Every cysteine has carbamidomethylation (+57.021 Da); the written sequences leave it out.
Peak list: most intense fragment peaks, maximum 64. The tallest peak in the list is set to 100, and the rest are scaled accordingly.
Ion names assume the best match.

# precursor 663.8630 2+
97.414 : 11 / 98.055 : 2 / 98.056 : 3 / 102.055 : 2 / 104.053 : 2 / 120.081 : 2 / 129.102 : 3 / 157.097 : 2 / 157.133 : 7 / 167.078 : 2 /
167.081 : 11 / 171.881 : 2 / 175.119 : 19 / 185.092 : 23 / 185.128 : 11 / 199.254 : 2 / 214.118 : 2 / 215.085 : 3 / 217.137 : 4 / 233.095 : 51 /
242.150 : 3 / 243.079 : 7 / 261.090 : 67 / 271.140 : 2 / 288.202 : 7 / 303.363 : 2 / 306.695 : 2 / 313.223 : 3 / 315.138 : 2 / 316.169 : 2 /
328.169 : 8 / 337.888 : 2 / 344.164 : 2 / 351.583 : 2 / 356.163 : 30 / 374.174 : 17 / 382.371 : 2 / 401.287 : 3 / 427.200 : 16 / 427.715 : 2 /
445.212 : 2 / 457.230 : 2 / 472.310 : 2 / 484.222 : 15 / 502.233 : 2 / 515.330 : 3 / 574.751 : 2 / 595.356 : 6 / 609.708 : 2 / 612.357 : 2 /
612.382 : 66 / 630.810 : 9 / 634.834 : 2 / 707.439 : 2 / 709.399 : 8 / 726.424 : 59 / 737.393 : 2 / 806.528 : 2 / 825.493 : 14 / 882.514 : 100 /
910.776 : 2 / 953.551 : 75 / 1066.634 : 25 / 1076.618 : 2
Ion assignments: 175.119: y1 +R, 288.202: y2 +I, 401.287: y3 +L, 515.330: y4 +N, 612.382: y5 +P, 726.424: y6 +N, 825.493: y7 +V, 882.514: y8 +G, 953.551: y9 +A, 1066.634: y10 +L, 261.090: b2 +EM, 374.174: b3 +L, 445.212: b4 +A, 502.233: b5 +G, 595.356: y5-NH3, 709.399: y6-NH3, 243.079: b2-H2O, 356.163: b3-H2O, 427.200: b4-H2O, 484.222: b5-H2O, 102.055: a1, 233.095: a2, 129.102: internal GV-CO, 157.097: internal GV, 157.133: internal LA-CO, 185.128: internal LA, 214.118: internal VN, 242.150: internal LAG, 271.140: internal GVN, 316.169: internal MLA, 104.053: immonium M
Putative peptide: EMLAGVNPNLIR 99%
Mods: none | Calculated mass: 1325.7126 Da | Precursor mass error: -0.8 ppm | Explained intensity: 84% | Backbone bonds with an ion: 10 of 11 | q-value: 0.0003 | Measured neutral mass: 1325.711 Da | Order not shown by the fragments: E1-M2

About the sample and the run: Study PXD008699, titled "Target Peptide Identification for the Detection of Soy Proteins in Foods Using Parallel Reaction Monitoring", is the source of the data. Derived from Glycine max. The sample: material: seed (soy ingredient); extract: Tris-HCl urea DTT PVPP buffer, tryptic digest. Proteolysis was carried out with trypsin. Spectra from Q Exactive, fragmentation method HCD.